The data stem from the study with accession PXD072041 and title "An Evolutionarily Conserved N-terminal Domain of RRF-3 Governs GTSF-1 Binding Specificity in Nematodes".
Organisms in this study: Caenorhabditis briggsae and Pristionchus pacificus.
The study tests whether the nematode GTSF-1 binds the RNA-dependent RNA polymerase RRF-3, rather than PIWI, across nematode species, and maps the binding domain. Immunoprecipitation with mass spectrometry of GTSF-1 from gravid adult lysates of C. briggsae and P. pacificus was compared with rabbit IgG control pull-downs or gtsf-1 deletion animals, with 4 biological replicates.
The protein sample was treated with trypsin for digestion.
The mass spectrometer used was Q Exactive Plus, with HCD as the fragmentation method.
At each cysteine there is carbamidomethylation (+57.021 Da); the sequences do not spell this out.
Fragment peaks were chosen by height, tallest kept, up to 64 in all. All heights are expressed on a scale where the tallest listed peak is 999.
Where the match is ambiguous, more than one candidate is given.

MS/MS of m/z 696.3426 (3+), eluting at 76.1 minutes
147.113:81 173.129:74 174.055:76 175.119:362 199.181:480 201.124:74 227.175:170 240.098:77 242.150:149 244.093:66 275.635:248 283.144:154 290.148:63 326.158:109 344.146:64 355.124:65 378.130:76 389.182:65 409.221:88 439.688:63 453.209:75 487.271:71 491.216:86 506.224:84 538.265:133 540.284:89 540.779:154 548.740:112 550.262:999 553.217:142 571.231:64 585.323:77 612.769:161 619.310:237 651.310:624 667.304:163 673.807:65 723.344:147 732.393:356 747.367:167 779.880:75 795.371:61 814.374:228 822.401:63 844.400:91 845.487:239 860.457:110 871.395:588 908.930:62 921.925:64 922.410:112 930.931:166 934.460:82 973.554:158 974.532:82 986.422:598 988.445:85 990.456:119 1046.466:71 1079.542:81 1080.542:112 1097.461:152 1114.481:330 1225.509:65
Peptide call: IIKDDFLQQN(+0.98)GYTPYDR, probability 0.99
Precursor error: +2.5 ppm | Explained intensity: 64% | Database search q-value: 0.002 | Precursor neutral mass: 2086.006 Da | Stretches of unproven order: K3-D5, L7-Q8
Annotation: y1 at 175.119, a2 at 199.181, b2 at 227.175, int. LQ at 242.150, int. QN(+0.98) at 244.093, y4²⁺ at 275.635, y2 at 290.148, y5²⁺ at 326.158, int. DDF at 378.130, y3 at 453.209, b8²⁺ at 487.271, int. DDFL at 491.216, int. KDDF at 506.224, y9-H2O²⁺ at 548.740, y4 at 550.262, b5 at 585.323, y10-H2O²⁺ at 612.769, y5 at 651.310, b6 at 732.393, y6 at 814.374, y7 at 871.395, y15-H2O²⁺ at 921.925, y15-NH3²⁺ at 922.410, y15²⁺ at 930.931, y8 at 986.422, y9-NH3 at 1097.461, y9 at 1114.481, y10-NH3 at 1225.509